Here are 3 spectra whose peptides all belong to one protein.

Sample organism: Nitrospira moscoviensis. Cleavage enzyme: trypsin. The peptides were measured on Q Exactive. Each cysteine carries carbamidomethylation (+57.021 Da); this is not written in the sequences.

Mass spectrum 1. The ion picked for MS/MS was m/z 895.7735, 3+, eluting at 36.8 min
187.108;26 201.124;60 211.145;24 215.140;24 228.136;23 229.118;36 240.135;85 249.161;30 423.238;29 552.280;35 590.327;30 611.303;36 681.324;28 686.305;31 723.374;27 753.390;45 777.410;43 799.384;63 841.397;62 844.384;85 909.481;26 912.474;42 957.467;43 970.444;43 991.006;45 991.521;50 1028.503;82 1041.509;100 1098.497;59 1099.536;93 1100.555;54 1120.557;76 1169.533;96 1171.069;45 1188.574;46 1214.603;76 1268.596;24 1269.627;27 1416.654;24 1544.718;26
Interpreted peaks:
1099.536: y9
240.135: b3-H2O
844.384: y6
1028.503: y8
1214.603: y22 2+
1120.557: y20 2+
201.124: internal-TV
1171.069: y21 2+
991.006: y17 2+
957.467: y7
777.410: y13 2+
912.474: b19-H2O 2+
229.118: internal-LD
552.280: y4
423.238: y3
681.324: y5
187.108: internal-VS
Candidate: GTVSTGSDAQLDRNALAALYEETFR
ID confidence: 90%

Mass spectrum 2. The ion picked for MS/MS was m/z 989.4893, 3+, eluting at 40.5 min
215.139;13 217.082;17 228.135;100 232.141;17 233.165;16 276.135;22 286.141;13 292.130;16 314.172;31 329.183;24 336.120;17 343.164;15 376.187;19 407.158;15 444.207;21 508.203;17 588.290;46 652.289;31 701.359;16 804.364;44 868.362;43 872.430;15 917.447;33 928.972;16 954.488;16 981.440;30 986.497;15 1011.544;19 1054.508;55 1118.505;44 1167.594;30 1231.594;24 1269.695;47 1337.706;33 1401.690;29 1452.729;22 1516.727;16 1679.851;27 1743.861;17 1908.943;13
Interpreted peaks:
228.135: b2
1054.508: y9-CH4SO
588.290: y5-CH4SO
804.364: y7-CH4SO
1118.505: y9
868.362: y7
917.447: y8-CH4SO
1337.706: y12-CH4SO
652.289: y5
981.440: y8
1167.594: y10-CH4SO
1401.690: y12
1679.851: y16-CH4SO
329.183: b3
1231.594: y10
1452.729: y13-CH4SO
276.135: internal-GAF
444.207: b4
376.187: internal-FID
232.141: y2
1743.861: y16
217.082: internal-TD
336.120: internal-DYG
1516.727: y13
954.488: y18-CH4SO 2+
292.130: internal-YGA
701.359: y12 2+
928.972: y17 2+
407.158: internal-DYGA
343.164: internal-DLGG
986.497: y18 2+
872.430: y16 2+
215.139: internal-IT
286.141: internal-DLG
Candidate: NITDYGAFIDLGGIDGLLHITDM[Oxidation]SWGR
ID confidence: 99%

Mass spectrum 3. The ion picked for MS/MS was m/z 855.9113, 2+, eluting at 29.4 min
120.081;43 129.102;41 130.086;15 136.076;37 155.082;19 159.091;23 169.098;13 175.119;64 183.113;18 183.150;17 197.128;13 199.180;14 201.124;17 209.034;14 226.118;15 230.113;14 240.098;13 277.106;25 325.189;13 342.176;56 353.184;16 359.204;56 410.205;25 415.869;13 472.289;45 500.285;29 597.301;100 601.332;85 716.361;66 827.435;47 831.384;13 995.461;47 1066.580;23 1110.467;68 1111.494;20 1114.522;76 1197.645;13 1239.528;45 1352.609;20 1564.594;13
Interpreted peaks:
597.301: b5
601.332: y5
1114.522: y9
716.361: y6
175.119: y1
342.176: y3-NH3
359.204: y3
995.461: b8
472.289: y4
1239.528: b10
159.091: W immonium
1352.609: b11
831.384: y7
197.128: a2
Candidate: [Gln->pyro-Glu]-QLTRDPWDDEIPSR
ID confidence: 99%

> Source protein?
Small ribosomal subunit protein bS1 (rpsA, A0A0K2G782).

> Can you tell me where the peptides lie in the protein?
GTVSTGSDAQLDRNALAALYEETFR (2-26), NITDYGAFIDLGGIDGLLHITDMSWGR (209-235), QLTRDPWDDEIPSR (443-456).

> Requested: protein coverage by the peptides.
Of 569 residues, they cover 66 (12%).